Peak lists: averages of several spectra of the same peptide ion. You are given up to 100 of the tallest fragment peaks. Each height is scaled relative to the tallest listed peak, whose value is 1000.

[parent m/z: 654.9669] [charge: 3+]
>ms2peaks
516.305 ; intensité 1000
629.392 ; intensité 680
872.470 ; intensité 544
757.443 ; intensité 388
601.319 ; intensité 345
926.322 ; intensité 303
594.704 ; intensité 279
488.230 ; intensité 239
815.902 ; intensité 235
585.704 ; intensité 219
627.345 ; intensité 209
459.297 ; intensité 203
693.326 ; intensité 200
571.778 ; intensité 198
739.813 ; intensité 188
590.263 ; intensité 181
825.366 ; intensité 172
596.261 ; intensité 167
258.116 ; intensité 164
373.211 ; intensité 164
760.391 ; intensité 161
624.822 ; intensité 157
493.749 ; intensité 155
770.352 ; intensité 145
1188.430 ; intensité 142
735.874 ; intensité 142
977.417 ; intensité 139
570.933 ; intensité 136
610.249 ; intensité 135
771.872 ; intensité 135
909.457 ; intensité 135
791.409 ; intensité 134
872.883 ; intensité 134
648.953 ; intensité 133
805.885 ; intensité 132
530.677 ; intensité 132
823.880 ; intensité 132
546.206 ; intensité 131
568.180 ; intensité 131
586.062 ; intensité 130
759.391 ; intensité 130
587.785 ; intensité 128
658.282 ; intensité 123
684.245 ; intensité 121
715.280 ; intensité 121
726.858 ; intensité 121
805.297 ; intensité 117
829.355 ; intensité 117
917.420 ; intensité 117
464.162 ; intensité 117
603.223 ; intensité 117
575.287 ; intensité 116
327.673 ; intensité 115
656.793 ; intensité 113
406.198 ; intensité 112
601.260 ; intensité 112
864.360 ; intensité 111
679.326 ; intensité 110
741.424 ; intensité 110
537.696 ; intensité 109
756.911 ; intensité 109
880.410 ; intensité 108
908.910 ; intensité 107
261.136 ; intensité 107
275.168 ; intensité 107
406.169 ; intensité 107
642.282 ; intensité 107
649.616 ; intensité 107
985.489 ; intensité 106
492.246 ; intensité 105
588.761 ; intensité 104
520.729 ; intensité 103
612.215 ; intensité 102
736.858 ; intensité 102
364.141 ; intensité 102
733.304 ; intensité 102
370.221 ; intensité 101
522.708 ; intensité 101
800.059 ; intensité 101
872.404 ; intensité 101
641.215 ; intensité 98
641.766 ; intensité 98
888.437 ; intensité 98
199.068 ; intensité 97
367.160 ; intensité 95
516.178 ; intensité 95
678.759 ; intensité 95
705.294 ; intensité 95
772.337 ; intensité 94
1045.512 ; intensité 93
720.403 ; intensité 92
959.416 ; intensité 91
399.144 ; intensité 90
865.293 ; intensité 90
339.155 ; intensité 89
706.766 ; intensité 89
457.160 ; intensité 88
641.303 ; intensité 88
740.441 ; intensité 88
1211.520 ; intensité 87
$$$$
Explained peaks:
275.168,y2 +QK
459.297,y4 +LA
516.305,y5 +G
629.392,y6 +I
757.443,y7 +Q
872.470,y8 +D
624.822,y11^2+ +DNF
693.326,y12^2+ +H
917.420,y16^2+
715.280,b6
546.206,b9^2+ +DNF
908.910,b16^2+
740.441,y7-NH3
199.068,b2-H2O
926.322,b8-H2O
464.162,b8-NH3^2+
537.696,b9-NH3^2+
1188.430,b10-H2O
594.704,b10-H2O^2+
648.953,precursor-H2O^3+
Top hit: ESVDM(ox)HDNFDQIGLAQK (confident, 99%)
Bonds covered: 10 of 16
Order not fixed by the main ion series: S2-M5, D7-F9, L14-A15

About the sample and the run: The specimen is from Zea mays. Tandem mass spectra were obtained by CID.